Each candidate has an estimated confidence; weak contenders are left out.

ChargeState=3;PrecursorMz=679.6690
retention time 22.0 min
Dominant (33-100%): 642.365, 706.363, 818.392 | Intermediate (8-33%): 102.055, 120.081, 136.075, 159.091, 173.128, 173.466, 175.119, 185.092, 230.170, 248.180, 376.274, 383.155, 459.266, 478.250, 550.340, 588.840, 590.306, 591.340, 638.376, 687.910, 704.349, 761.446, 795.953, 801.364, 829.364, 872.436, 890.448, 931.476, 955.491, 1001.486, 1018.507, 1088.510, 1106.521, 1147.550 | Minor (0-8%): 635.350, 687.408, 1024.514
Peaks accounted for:
175.119	y1
459.266	y4
590.306	y5
704.349	y6
818.392	y7
931.476	y8
1018.507	y9
1147.550	y10
478.250	b2
591.340	b3
706.363	b4
890.448	b6
1106.521	b8
801.364	y7-17
642.365	b4-64
872.436	b6-18
955.491	b7-64
1001.486	b7-18
1088.510	b8-18
185.092	int PS
102.055	E immonium
230.170	cleaved tag
Peptide matches:
#1 (+229.16)-M(+15.99)TLDPSESINNMGNLR (high)
Modified residues: a TMT 6/10/11-plex tag on the N-terminus and oxidation on M1; Chemical formula: C80[13C]4H142N23[15N]O30S2; Precursor error: -0.9 ppm; Backbone bonds with an ion: 11 of 15; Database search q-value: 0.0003

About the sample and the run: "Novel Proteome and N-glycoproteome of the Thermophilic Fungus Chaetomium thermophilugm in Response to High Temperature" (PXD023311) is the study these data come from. Species of origin: Thermochaetoides thermophila. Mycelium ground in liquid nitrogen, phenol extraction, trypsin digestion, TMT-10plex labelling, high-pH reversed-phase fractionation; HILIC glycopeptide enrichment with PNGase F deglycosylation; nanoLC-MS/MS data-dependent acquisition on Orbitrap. The sample: strain: CGMCC 3.17990; material: mycelium; medium: CCM medium; time: 3 days growth; temperature: 30, 50 and 55 °C mixed in one TMT set; fraction: 1. Protease used: trypsin. Instrument = Q Exactive Plus; fragmentation = HCD.